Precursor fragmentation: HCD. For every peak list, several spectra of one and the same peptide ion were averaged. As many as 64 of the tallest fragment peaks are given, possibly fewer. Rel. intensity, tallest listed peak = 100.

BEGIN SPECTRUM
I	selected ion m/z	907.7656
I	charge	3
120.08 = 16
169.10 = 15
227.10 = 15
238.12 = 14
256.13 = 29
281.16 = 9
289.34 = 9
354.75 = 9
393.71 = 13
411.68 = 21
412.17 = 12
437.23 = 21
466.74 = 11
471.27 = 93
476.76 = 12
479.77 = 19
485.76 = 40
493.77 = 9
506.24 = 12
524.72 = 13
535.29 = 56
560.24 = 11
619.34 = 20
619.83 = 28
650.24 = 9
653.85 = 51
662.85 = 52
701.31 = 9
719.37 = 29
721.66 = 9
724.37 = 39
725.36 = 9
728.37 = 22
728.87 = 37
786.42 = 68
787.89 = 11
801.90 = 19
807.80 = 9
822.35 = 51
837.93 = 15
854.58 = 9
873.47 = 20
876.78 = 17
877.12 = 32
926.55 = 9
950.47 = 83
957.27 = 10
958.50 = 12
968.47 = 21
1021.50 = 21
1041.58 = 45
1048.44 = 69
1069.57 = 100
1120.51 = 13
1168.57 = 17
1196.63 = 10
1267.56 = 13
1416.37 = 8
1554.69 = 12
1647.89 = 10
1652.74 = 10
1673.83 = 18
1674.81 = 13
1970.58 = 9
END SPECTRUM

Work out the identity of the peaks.
Imm-F 120.08
int. PA 169.10
int. PE 227.10
int. PAS-18 238.12
int. PAS 256.13
b6^2 393.71
y8^2 411.68
b7^2 437.23
y5 471.27
b8-18^2 476.76
b8^2 485.76
y10^2 524.72
b9^2 535.29
y11^2 560.24
b11^2 619.34
b11^2+i 619.83
b12-18^2 653.85
b12^2 662.85
b13-18^2 719.37
y8-98 724.37
b13^2 728.37
b13^2+i 728.87
b6 786.42
b14^2 801.90
y8 822.35
b17^2 950.47
y11-98 1021.50
a9 1041.58
y10 1048.44
b9 1069.57
y12-98 1168.57
b15 1673.83
b15+i 1674.81

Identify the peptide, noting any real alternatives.
(itraq4)-SRSPVDSPVPASMFAPEPSS(ph)PGAAR [95%]